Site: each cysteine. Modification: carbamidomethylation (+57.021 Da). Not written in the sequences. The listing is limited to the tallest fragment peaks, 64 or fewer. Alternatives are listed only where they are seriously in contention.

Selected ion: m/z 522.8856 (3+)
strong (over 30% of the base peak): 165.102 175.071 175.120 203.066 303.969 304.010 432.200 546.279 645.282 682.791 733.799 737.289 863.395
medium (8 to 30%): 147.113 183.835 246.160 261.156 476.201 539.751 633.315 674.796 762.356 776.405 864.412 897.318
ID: DSGDNSQTESHSFR
How sure: confident
Next best: none
Modified residues: none
Chemical formula: C61H91N21O28
Monoisotopic mass: 1565.6342 Da
Precursor error: +0.5 ppm
Matched intensity: 49%
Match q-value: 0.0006
From protein: Phosphodiesterase (PDE8B, A0A3Q1M5L1)
Position in protein: 396-409
Protein's organism: Bos taurus
Order not fixed by the main ion series: D1-S2, G3-N5, S6-Q7, H11-F13
Peaks accounted for: 175.07 is a2; 175.12 is y1; 203.07 is b2; 432.20 is y7^2+; 539.75 is y9^2+; 546.28 is y4; 633.32 is y5; 645.28 is y11-18^2+; 682.79 is y12^2+; 762.36 is y6; 863.40 is y7

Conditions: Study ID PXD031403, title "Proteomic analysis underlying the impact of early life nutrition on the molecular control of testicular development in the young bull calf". Source species: Bos taurus. Sample conditions: material: testes parenchyma. The digesting enzyme was trypsin. Note that the data were acquired on Q Exactive with HCD fragmentation.